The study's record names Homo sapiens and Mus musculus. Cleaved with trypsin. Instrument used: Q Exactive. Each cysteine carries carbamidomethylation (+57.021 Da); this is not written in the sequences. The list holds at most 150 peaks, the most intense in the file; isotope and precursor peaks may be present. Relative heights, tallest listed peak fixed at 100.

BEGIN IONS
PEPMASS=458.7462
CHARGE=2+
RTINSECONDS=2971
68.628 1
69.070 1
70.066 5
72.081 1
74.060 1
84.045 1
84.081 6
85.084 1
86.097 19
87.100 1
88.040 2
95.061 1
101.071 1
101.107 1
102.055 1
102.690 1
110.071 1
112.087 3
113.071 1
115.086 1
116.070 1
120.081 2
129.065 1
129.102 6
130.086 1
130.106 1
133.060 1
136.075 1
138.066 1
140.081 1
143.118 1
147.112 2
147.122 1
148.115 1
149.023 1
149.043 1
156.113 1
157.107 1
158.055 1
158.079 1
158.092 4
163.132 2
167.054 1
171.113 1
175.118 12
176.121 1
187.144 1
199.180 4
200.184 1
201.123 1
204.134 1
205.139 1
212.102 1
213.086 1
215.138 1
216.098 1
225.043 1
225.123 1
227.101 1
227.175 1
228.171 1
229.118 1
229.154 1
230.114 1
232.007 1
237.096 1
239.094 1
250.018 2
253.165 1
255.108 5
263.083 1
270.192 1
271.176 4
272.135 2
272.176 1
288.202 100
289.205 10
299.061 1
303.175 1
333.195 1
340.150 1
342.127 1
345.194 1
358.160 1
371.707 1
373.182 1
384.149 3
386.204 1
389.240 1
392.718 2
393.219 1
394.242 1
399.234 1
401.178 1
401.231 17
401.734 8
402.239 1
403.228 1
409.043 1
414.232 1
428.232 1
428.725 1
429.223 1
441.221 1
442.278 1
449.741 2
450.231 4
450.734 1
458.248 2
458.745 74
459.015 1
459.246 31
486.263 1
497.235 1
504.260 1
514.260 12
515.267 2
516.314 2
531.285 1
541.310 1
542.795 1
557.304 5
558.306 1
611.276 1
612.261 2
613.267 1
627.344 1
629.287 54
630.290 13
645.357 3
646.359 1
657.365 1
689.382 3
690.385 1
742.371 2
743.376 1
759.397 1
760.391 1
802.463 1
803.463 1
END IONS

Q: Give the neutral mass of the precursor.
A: It is 915.478 Da, since (m/z − 1.00728) × 2 gives that value.

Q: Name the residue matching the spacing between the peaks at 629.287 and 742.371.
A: For a gap of 113.084, the match is leucine or isoleucine (L/I), with residue mass 113.084.

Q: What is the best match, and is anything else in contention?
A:
* DRELDLR | 0.90

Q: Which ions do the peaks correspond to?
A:
Imm-E-H2O	84.045
Imm-L/I	86.097
Imm-L/I isotope	87.100
a1	88.040
Imm-E	102.055
Imm-R-NH3	112.087
y1-H2O	157.107
y1-NH3	158.092
y1	175.118
y1 isotope	176.121
LD-CO internal	201.123
LD internal	229.118
b2-NH3	255.108
y2-H2O	270.192
y2-NH3	271.176
b2	272.135
y2-NH3 isotope	272.176
y2	288.202
y2 isotope	289.205
ELD-H2O internal	340.150
ELD internal	358.160
a3	373.182
b3-NH3	384.149
y3-NH3	386.204
y6-NH3²⁺	392.718
y6-NH3²⁺ isotope	393.219
REL internal	399.234
b3	401.178
y6²⁺	401.231
y6²⁺ isotope	401.734
y6²⁺ 2nd isotope	402.239
y3	403.228
parent-H2O²⁺	449.741
parent-NH3²⁺	450.231
parent-NH3²⁺ isotope	450.734
parent²⁺	458.745
parent²⁺ isotope	459.246
a4	486.263
b4-NH3	497.235
b4	514.260
b4 isotope	515.267
y4	516.314
b5-H2O	611.276
b5-NH3	612.261
b5-NH3 isotope	613.267
y5-H2O	627.344
b5	629.287
b5 isotope	630.290
y5	645.357
y5 isotope	646.359
b6	742.371
b6 isotope	743.376

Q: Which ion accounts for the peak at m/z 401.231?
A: The peak at m/z 401.231 is assigned to y6²⁺, which represents the last 6 residues (RELDLR), charge 2+.

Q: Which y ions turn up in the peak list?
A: y1, y2, y3, y4, y5 and y6.

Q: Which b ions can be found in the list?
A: b2, b3, b4, b5 and b6.

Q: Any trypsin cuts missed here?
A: 1, after R2.